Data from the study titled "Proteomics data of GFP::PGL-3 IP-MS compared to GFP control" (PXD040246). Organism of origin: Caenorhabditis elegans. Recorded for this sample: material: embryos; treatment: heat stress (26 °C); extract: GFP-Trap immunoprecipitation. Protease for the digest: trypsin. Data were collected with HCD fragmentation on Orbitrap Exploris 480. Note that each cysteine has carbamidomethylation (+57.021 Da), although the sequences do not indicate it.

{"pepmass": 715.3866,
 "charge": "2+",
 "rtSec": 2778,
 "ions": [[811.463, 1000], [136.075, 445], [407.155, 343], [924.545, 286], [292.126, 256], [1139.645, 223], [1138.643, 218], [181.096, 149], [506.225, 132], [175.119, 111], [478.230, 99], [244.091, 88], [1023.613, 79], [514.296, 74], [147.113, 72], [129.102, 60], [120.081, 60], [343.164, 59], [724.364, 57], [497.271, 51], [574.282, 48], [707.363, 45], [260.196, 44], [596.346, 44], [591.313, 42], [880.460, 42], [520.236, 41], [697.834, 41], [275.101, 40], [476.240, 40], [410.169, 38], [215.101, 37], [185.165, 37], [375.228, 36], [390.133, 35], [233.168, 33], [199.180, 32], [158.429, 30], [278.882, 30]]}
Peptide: YQDVLPTVPLER
Confidence: firm
Chemical formula: C65H104N16O20
Mass error: -1.8 ppm
Cleavages seen: 6 of 11
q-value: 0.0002
Protein: RING-type domain-containing protein (C09E7.8, H2KYM7)
Protein positions: 565-576
Species: Caenorhabditis elegans
Precursor neutral mass: 1428.759 Da
Residues whose order the peaks leave open: Y1-Q2, P6-V8, P9-E11
Peak annotations: 175.119 (y1), 514.296 (y4), 811.463 (y7), 924.545 (y8), 1023.613 (y9), 1138.643 (y10), 292.126 (b2), 407.155 (b3), 506.225 (b4), 497.271 (y4-NH3), 596.346 (y5-NH3), 275.101 (b2-NH3), 390.133 (b3-NH3), 478.230 (a4), 215.101 (int. DV), 244.091 (int. QD), 136.075 (imm(Y)), 1139.645 (y10 13C)